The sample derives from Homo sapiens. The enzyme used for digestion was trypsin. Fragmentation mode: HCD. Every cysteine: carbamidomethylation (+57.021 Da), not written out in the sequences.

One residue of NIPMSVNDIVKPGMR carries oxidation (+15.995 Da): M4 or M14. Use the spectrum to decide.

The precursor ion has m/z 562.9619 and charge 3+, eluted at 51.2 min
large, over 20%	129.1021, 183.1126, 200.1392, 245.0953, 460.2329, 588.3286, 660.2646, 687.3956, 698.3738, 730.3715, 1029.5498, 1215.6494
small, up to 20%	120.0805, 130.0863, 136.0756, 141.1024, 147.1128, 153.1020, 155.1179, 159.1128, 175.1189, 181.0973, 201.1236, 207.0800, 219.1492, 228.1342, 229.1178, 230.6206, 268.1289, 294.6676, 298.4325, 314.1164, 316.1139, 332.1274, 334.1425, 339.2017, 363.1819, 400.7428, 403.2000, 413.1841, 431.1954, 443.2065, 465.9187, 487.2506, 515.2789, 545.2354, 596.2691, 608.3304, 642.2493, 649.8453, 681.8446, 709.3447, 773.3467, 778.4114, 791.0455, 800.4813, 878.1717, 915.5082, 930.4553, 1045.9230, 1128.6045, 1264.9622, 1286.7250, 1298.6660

NIPM[Oxidation]SVNDIVKPGMR, modified at M4. Judged by y4 at 460.2329, y6 at 687.3956 and y9 at 1029.5498, the fit is to M4 and not to M14.

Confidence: 0.99
Ions assigned: y1 = 175.12, y3 = 363.18, y4 = 460.23, y4(2+) = 230.62, y5 = 588.33, y5(2+) = 294.67, y6 = 687.40, y7 = 800.48, y7(2+) = 400.74, y8 = 915.51, y9 = 1029.55, y9(2+) = 515.28, y11 = 1215.65, y11(2+) = 608.33, y12(2+) = 681.84, y13(2+) = 730.37, y13(3+) = 487.25, b2 = 228.13, y4-17 = 443.21, y12-64(2+) = 649.85, y13-64(2+) = 698.37, a2 = 200.14, int. DI-28 = 201.12, int. DI = 229.12, int. PM[Oxidation] = 245.10, int. PM[Oxidation]S-18 = 314.12, int. PM[Oxidation]S = 332.13, int. M[Oxidation]SV = 334.14, int. PM[Oxidation]SV = 431.20, int. PM[Oxidation]SVN = 545.24, int. PM[Oxidation]SVND = 660.26